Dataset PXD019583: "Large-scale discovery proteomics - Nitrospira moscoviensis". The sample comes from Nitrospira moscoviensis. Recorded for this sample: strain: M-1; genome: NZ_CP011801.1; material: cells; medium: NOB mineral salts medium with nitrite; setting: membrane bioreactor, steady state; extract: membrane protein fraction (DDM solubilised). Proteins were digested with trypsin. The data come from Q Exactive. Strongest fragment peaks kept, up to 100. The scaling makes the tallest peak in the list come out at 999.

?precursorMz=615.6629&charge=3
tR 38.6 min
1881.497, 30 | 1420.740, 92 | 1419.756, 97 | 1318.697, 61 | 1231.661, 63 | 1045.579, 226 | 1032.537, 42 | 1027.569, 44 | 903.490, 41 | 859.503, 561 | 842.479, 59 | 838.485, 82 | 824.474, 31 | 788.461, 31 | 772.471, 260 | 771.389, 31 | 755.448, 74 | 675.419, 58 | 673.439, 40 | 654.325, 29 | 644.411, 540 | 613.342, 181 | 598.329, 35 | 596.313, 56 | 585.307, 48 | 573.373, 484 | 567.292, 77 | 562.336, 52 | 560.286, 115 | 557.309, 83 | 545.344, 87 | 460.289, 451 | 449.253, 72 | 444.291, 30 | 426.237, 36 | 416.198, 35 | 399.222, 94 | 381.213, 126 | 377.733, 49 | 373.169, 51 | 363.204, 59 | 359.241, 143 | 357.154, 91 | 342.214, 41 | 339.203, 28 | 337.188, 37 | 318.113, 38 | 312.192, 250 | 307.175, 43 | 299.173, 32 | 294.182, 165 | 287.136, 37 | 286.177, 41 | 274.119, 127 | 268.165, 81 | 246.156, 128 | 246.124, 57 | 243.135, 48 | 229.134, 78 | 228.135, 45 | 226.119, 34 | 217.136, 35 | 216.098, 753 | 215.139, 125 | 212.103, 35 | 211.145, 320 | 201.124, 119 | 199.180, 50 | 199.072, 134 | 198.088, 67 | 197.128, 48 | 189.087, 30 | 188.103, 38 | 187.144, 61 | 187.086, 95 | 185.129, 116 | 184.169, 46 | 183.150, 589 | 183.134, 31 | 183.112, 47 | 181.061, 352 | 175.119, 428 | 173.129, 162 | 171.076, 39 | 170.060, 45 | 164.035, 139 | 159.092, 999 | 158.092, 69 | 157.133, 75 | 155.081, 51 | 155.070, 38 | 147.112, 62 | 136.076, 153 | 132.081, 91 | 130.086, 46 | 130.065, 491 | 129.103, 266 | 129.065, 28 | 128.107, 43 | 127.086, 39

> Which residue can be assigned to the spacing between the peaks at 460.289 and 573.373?
Between the peaks lies a gap of 113.084, matching leucine or isoleucine (L/I), for which the residue mass is 113.084.

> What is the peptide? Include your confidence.
SQPITSWWSQALTLAR, very strong

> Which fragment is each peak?
int AL-CO at 157.133, y1-NH3 at 158.092, W immonium at 159.092, int TS-H2O at 171.076, y1 at 175.119, int PI-CO at 183.150, int AL at 185.129, int IT-CO at 187.144, a2 at 188.103, int TS at 189.087, int IT-H2O at 197.128, b2-H2O at 198.088, b2-NH3 at 199.072, int PI at 211.145, int IT at 215.139, b2 at 216.098, int QP at 226.119, y2-NH3 at 229.134, int SW-CO at 246.124, y2 at 246.156, int ALT-H2O at 268.165, int SW at 274.119, int ALT at 286.177, int SQA at 287.136, int PIT-H2O at 294.182, int PIT at 312.192, int QPI at 339.203, y3-NH3 at 342.214, y3 at 359.241, int WW at 373.169, y7-H2O++ at 377.733, int PITS at 399.222, b4 at 426.237, y4 at 460.289, y5 at 573.373, int PITSW at 585.307, y6 at 644.411, y7-NH3 at 755.448, int PITSWW at 771.389, y7 at 772.471, y8-NH3 at 842.479, y8 at 859.503, y9-H2O at 1027.569, y9 at 1045.579, y10 at 1231.661, y11 at 1318.697

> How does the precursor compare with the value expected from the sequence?
Calculated m/z: 615.6600; error: +4.8 ppm.

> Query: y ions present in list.
y1, y2, y3, y4, y5, y6, y7, y8, y9, y10 and y11.